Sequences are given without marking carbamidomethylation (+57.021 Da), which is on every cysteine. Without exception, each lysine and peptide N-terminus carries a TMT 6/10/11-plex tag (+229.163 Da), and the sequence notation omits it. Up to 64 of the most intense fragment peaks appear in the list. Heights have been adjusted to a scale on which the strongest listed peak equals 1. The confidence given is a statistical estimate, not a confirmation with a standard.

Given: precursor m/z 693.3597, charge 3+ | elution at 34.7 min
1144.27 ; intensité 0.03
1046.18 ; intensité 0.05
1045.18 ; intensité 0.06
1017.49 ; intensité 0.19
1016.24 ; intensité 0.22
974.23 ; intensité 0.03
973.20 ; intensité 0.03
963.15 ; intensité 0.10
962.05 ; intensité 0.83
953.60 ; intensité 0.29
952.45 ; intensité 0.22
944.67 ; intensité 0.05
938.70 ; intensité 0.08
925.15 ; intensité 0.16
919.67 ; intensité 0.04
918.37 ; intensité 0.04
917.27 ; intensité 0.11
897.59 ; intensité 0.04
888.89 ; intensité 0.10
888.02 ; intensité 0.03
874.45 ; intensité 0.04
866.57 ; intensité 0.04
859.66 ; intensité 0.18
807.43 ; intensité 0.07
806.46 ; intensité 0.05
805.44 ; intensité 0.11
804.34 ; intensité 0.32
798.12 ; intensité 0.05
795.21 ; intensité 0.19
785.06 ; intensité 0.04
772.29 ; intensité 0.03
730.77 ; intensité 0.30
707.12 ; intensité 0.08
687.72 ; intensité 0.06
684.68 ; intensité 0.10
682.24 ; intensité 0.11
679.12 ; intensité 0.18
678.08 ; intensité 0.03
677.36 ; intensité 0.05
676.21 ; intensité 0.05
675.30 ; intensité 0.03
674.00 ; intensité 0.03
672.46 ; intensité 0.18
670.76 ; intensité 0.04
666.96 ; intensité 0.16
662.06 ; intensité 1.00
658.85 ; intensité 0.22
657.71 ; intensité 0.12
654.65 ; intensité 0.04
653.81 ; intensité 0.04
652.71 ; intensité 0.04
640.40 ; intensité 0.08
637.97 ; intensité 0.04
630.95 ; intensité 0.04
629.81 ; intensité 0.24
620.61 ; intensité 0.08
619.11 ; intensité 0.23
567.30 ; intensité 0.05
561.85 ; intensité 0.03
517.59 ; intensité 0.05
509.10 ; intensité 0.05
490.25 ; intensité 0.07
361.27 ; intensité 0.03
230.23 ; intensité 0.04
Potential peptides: {"MEEANIQPNRVTYQR": 0.99}
Modified residues: only the fixed ones | Cleavages seen: 7 of 14 | Organism: Homo sapiens | Order not fixed by the main ion series: A4-N5, Q7-Y13
Labelled peaks: 361.27 [b1+]; 490.25 [b2+]; 619.11 [b3+]; 637.97 [y10++]; 662.06 [a4+]; 730.77 [y12++]; 795.21 [y13++]; 804.34 [b5+]; 805.44 [b5+ 13C]; 859.66 [y14++]; 888.89 [b13++]; 917.27 [b6+]; 952.45 [b14++]

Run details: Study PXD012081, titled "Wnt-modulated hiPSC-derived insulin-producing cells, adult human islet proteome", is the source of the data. The sample is from Homo sapiens. Enzyme used for proteolysis: trypsin. Fragmentation by CID; spectra measured on Orbitrap Fusion. The fragment scans are low resolution (about ±0.5 m/z).